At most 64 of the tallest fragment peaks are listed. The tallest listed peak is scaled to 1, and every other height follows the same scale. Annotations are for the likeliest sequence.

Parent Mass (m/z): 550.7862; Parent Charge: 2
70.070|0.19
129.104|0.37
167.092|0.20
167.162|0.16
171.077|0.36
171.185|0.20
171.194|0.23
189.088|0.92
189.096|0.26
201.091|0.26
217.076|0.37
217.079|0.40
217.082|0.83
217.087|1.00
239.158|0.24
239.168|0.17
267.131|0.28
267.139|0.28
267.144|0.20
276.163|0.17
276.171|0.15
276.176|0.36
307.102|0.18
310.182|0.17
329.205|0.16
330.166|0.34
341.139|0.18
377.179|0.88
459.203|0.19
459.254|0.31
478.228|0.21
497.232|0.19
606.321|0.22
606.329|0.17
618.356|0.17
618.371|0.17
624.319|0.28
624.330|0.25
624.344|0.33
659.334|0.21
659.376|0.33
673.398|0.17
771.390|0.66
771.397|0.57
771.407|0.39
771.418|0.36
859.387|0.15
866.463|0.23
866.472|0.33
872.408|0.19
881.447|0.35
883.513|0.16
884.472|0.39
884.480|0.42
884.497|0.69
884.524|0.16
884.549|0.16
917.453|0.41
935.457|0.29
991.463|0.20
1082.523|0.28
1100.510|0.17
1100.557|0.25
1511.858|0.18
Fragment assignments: 189.088 -> a(2), 217.082 -> b(2), 267.131 -> y(2), 330.166 -> b(3), 377.179 -> y(3)-H2O, 459.254 -> internal KTQT, 478.228 -> y(4)-H2O, 606.321 -> y(5)-H2O, 624.330 -> y(5), 771.407 -> y(6), 866.472 -> y(7)-H2O, 884.480 -> y(7), 1100.557 -> precursor
Shortlist:
1. SELFKTQTF, 99%
Mods: none; Error: +2.6 ppm; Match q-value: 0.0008; From protein: Transmembrane protein 87A (TMEM87A, Q8NBN3); Order not shown by the fragments: S1-E2, K5-Q7, T8-F9

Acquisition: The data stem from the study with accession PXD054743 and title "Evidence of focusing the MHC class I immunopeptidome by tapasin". The sample under study is from Homo sapiens. The sample: strain: LCL 721.220; material: B-lymphoblast cell line; genotype: HLA-B*44:02 with tapasin; extract: MHC class I immunoaffinity purified peptides, acid eluted; fraction: 8. Note that the peptides were measured with no protease digestion. Acquired on TripleTOF 5600.